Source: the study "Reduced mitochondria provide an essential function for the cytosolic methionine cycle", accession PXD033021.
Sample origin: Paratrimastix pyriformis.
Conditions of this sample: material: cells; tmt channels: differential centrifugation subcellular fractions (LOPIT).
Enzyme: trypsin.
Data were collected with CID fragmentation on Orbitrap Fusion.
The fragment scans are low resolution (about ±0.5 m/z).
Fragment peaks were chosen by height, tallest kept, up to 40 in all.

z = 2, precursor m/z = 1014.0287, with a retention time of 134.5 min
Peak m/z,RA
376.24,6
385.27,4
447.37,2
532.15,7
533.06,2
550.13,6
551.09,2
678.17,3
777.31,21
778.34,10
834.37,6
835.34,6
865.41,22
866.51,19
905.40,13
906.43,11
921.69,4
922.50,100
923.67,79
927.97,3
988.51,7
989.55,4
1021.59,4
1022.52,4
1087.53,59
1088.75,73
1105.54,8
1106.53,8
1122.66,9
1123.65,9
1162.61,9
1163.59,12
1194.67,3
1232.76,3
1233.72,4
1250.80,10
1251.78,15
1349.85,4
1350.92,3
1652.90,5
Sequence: (ac)-MQTFQVGATVGPYSAAK(tmt)
Reliability: 0.99
Mods: acetylation on the N-terminus and a TMT 6/10/11-plex tag on K17 | Molecular formula: C88[13C]4H144N21[15N]O27S | Calculated mass: 2026.0397 Da | Precursor mass error: +1.6 ppm | Intensity explained: 56% | Bond coverage: 11 of 16 | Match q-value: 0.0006 | Taxon: Paratrimastix pyriformis | Precursor neutral mass: 2026.043 Da | Order not fixed by the main ion series: Q2-F4, P12-A15
Assignments: y1 = 376.24, b3-18 = 385.27, y2 = 447.37, b4-18 = 532.15, b4 = 550.13, b4 13C = 551.09, b5 = 678.17, b6 = 777.31, b6 13C = 778.34, b7 = 834.37, y6 = 865.41, b8 = 905.40, y7 = 922.50, y16^2+ = 927.97, b9-18 = 988.51, y8 = 1021.59, b10-18 = 1087.53, b10 = 1105.54, y9 = 1122.66, b11 = 1162.61, y11-18 = 1232.76, y11-17 = 1233.72, y11 = 1250.80, y12 = 1349.85, y12 13C = 1350.92